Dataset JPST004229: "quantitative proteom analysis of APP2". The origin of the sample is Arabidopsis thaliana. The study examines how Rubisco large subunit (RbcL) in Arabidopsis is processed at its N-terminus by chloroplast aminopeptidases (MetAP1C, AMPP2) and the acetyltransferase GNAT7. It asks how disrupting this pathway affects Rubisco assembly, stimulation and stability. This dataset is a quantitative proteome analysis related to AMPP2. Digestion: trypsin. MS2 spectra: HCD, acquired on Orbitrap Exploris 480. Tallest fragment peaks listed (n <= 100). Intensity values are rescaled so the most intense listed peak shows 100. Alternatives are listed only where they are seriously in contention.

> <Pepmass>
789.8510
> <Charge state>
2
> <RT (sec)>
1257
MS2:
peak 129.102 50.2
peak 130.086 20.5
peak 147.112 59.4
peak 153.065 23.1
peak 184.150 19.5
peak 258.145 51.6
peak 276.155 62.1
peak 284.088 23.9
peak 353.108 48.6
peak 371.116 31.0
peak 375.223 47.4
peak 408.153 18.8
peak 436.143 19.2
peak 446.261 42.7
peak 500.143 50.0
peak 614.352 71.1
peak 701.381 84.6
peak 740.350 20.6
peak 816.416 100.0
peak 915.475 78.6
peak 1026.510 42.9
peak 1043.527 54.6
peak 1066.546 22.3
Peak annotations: y(1)-H2O 129.102; y(1)-NH3 130.086; y(1) 147.112; y(2)-H2O 258.145; y(2) 276.155; b(3)-H2O 284.088; b(4)-H2O 371.116; y(3) 375.223; y(4) 446.261; y(6) 614.352; y(7) 701.381; y(8) 816.416; y(9) 915.475; y(10)-NH3 1026.510; y(10) 1043.527
Rank 1: EGDSM[Oxidation]QVDSPAAVEK
ID confidence: confident, 99%
Monoisotopic mass: 1577.6879 Da | Error: -0.3 ppm | Explained intensity: 79% | Cleavages seen: 9 of 14 | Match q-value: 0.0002 | Precursor neutral mass: 1577.687 Da